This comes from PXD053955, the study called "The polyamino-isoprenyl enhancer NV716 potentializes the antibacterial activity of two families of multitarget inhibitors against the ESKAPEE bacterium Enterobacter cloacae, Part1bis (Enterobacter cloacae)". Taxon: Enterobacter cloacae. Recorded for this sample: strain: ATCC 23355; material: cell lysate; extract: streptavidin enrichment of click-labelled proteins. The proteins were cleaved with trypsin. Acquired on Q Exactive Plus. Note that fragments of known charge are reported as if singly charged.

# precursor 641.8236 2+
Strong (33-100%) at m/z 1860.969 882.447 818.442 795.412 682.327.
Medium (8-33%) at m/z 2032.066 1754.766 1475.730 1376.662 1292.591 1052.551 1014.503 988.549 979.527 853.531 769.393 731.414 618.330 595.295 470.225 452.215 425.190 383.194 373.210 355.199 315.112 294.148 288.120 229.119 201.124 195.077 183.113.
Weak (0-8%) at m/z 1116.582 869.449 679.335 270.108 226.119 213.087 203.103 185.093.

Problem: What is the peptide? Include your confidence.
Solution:
  ETGLSLSGLMM[Oxidation]K (95%)

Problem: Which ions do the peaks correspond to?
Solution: 882.447 y8 | 682.327 y6 | 818.442 y8-CH4SO | 795.412 y7 | 1052.551 y10 | 595.295 y5 | 425.190 y3 | 470.225 b5-H2O | 618.330 y6-CH4SO | 288.120 b3 | 294.148 y2 | 201.124 LS internal | 383.194 b4-H2O | 183.113 LS-H2O internal | 988.549 y10-CH4SO | 731.414 y7-CH4SO | 203.103 a2 | 270.108 b3-H2O | 213.087 b2-H2O

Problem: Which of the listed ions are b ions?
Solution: b3.

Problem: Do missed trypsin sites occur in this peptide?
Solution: None present.

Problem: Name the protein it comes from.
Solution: L-serine dehydratase (WP5S18C02_39180, A0A6S5JVX5), residues 183 to 194; it is shared, with other genes numbering 9.